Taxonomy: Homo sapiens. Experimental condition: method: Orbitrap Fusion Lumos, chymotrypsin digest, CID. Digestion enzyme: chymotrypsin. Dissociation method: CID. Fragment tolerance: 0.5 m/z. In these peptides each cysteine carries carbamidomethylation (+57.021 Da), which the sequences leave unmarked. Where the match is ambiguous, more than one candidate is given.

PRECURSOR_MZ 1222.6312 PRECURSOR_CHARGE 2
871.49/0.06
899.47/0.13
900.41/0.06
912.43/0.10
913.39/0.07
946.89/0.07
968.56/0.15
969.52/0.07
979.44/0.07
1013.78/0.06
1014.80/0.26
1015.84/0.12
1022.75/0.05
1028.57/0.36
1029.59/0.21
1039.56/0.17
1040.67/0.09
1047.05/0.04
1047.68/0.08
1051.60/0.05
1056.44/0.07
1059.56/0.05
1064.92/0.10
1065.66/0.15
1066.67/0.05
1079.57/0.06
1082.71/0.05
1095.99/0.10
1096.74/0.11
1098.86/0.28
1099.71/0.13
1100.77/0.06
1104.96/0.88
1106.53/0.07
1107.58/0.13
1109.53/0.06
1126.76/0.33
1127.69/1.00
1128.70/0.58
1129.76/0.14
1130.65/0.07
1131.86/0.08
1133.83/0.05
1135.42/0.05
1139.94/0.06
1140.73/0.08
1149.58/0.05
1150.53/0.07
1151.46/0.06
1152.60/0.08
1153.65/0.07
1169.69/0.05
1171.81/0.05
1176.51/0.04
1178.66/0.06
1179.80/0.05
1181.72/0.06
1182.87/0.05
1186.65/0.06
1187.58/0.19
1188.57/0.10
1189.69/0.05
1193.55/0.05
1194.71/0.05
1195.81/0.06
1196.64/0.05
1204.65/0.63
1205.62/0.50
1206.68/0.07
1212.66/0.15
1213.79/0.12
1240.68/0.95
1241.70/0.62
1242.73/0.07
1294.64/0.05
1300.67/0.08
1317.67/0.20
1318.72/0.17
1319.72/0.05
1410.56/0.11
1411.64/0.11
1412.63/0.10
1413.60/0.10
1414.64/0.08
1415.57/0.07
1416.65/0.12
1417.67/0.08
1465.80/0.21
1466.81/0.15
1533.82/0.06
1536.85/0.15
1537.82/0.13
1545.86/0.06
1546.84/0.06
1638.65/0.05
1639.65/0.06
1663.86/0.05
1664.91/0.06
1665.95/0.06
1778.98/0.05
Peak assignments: 871.49 (a10); 899.47 (b10); 900.41 (b10 iso1); 979.44 (y10); 1028.57 (b11); 1029.59 (b11 iso1); 1107.58 (y11); 1109.53 (b12-H2O); 1127.69 (b12); 1128.70 (b12 iso1); 1186.65 (y12-H2O); 1187.58 (y12-NH3 or y24(2+)); 1204.65 (y12); 1205.62 (y12 iso1); 1212.66 (a13); 1240.68 (b13); 1241.70 (b13 iso1); 1300.67 (y13-NH3); 1317.67 (y13); 1318.72 (y13 iso1); 1416.65 (y14); 1417.67 (y14 iso1); 1465.80 (b15); 1466.81 (b15 iso1); 1536.85 (b16); 1537.82 (b16 iso1); 1545.86 (y15); 1546.84 (y15 iso1); 1664.91 (b18); 1665.95 (b18 iso1)
Putative peptide: ANSAGATRAVEVLPKAGALNSNDAF
Probability correct: 99%
PTMs: none | Monoisotopic mass: 2443.2455 Da | Precursor mass error: +0.9 ppm | Intensity explained: 52% | Bond coverage: 8 of 24 | From protein: Gelsolin (GSN, P06396) | Protein positions: 570-594 | Taxon: Homo sapiens | Precursor neutral mass: 2443.248 Da | Cleavage: one end was not made by the enzyme | Residues the ladder does not order: A1-V10, G17-A18, L19-F25